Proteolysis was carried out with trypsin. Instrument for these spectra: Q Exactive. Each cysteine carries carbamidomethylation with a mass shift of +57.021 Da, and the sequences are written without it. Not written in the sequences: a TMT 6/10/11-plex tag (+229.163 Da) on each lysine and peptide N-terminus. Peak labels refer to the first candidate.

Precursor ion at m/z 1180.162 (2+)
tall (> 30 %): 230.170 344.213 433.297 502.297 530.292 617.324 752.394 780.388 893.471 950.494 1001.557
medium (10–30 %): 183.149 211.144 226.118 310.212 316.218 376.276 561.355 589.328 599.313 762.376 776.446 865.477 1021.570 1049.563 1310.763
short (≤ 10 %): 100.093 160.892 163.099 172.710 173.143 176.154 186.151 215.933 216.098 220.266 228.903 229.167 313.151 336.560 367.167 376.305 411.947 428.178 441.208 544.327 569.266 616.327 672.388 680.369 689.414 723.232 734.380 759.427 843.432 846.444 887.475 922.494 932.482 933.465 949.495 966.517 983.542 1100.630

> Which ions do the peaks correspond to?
{"internal PI-CO": 183.149, "internal PI": 211.144, "internal QS": 216.098, "internal PQ": 226.118, "whole tag": 230.170, "internal VPI": 310.212, "internal PQS": 313.151, "a1": 316.218, "b1": 344.213, "y1": 376.276, "y2": 433.297, "internal PQSQ": 441.208, "a2": 502.297, "b2": 530.292, "y3-NH3": 544.327, "y3": 561.355, "internal PQSQQ": 569.266, "a3": 589.328, "b3-H2O": 599.313, "b3": 617.324, "y4-NH3": 672.388, "y4": 689.414, "a4": 752.394, "b4-H2O": 762.376, "y5": 776.446, "b4": 780.388, "a5": 865.477, "y6-NH3": 887.475, "b5": 893.471, "a6": 922.494, "b6-H2O": 932.482, "b6-NH3": 933.465, "b6": 950.494, "y7-H2O": 983.542, "y7": 1001.557, "a7": 1021.570, "b7": 1049.563, "y8": 1100.630, "y10": 1310.763}

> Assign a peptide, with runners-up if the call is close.
NWSYLGVPIVPQSQQGK (prob. 0.99)

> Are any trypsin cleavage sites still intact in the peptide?
No, none.

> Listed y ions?
y1, y2, y3, y4, y5, y7, y8 and y10.

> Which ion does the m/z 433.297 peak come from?
m/z 433.297: y2, the last 2 residues (GK), charge 1+.